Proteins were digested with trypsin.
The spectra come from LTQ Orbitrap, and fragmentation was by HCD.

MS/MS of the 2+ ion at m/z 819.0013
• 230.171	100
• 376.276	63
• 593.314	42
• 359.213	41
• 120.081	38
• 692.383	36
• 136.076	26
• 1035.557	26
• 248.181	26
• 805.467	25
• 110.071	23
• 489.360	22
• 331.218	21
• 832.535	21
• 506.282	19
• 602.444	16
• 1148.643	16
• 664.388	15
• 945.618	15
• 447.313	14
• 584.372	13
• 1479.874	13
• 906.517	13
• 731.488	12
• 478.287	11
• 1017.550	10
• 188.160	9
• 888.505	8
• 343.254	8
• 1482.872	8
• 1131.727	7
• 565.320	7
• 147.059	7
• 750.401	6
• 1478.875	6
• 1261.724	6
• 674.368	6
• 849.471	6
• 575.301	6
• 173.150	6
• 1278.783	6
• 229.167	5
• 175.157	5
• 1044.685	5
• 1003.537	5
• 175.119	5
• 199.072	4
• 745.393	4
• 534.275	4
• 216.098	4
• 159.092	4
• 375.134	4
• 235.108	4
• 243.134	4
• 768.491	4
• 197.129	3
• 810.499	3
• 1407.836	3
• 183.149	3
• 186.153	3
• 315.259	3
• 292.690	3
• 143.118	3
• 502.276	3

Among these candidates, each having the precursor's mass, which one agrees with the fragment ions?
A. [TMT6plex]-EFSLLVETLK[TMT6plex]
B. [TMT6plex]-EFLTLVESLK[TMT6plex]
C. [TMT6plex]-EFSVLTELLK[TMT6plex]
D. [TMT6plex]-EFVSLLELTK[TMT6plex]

The answer is C. Matched b and y ions per candidate: 10 for A, 8 for B, 18 for C and 10 for D.

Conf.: 0.99
Labelled peaks: 376.28 = y1 +K[TMT6plex]; 489.36 = y2 +L; 602.44 = y3 +L; 731.49 = y4 +E; 832.54 = y5 +T; 945.62 = y6 +L; 1044.69 = y7 +V; 1131.73 = y8 +S; 1278.78 = y9 +F; 359.21 = b1 +[TMT6plex]-E; 506.28 = b2 +F; 593.31 = b3 +S; 692.38 = b4 +V; 805.47 = b5 +L; 906.52 = b6 +T; 1035.56 = b7 +E; 1148.64 = b8 +L; 1261.72 = b9 +L; 575.30 = b3-18; 674.37 = b4-18; 888.51 = b6-18; 1017.55 = b7-18; 331.22 = a1; 478.29 = a2; 565.32 = a3; 664.39 = a4; 235.11 = int(FS); 243.13 = int(EL); 120.08 = Imm-F; 230.17 = tag ion